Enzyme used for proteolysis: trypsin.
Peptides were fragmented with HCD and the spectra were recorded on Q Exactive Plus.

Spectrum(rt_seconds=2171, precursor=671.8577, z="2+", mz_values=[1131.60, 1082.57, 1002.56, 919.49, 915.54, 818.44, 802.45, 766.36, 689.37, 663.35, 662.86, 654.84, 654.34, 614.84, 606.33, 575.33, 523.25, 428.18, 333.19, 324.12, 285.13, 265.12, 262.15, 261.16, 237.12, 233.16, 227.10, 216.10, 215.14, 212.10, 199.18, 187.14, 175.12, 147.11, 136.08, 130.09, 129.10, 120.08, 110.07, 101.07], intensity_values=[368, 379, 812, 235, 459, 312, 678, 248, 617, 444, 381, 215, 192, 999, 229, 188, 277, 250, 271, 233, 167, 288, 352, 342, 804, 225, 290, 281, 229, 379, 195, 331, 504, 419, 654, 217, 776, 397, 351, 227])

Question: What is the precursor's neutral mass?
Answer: Applying (m/z − 1.00728) × 2 yields 1341.701 Da.

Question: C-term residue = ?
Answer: Arginine, i.e. R.

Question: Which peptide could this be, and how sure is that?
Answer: NPESLLNK[GG]ASR, very strong

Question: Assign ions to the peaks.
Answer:
175.12: y1
212.10: b2
227.10: internal PE
262.15: y2
324.12: b3-NH3
333.19: y3
428.18: b4
523.25: b5-H2O
575.33: y4
606.33: y10-NH3²⁺
614.84: y10²⁺
654.34: b6
662.86: prec-H2O²⁺
663.35: prec-NH3²⁺
689.37: y5
802.45: y6
915.54: y7
1002.56: y8
1131.60: y9